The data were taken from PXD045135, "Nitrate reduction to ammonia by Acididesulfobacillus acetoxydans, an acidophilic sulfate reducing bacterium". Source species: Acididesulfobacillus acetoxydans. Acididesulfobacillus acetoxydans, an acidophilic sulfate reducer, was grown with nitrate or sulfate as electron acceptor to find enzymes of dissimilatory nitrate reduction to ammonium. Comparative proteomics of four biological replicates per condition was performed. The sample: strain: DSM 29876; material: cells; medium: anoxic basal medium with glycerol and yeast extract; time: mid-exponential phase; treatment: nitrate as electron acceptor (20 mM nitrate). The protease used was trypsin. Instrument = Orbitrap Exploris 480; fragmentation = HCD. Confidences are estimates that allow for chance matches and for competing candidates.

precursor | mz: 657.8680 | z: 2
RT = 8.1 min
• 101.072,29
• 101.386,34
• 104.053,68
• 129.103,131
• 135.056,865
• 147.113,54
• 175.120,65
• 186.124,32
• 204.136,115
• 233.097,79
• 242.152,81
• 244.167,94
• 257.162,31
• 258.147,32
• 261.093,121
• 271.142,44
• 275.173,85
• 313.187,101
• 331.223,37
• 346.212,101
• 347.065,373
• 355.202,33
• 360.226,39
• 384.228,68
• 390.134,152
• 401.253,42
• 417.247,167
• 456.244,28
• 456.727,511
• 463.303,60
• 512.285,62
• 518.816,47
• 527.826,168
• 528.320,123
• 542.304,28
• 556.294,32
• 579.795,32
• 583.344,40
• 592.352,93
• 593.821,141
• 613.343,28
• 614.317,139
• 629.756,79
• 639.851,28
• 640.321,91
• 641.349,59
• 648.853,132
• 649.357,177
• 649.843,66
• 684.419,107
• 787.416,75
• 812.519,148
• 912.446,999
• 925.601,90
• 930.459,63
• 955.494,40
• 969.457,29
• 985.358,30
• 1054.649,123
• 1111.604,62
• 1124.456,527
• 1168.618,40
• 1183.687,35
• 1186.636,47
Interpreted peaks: 147.113 y1 +K | 204.136 y2 +G | 360.226 y4 +GV | 528.320 y6 +PA | 684.419 y7 +R | 812.519 y8 +K | 925.601 y9 +I | 463.303 y9^2+ | 1054.649 y10 +E | 527.826 y10^2+ | 1183.687 y11 +E | 592.352 y11^2+ | 261.093 b2 +ME | 390.134 b3 +E | 787.416 b6 +IKR | 955.494 b8 +PA | 1111.604 b10 +GV | 556.294 b10^2+ | 1168.618 b11 +G | 129.103 y1-H2O | 186.124 y2-H2O | 518.816 y10-H2O^2+ | 583.344 y11-H2O^2+ | 233.097 a2 | 648.853 p-H2O^2+ | 649.357 p-NH3^2+ | 104.053 immonium M
Peptide call: MEEIKRPAGVGK
Probability: 99%
Modified residues: none
Chemical formula: C56H99N17O17S
Explained intensity: 31%
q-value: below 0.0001
Protein: Rieske (2Fe-2S) iron-sulfur domain protein (DEACI_0718, A0A8S0W6Q6)
Taxon: Acididesulfobacillus acetoxydans
Neutral mass: 1313.721 Da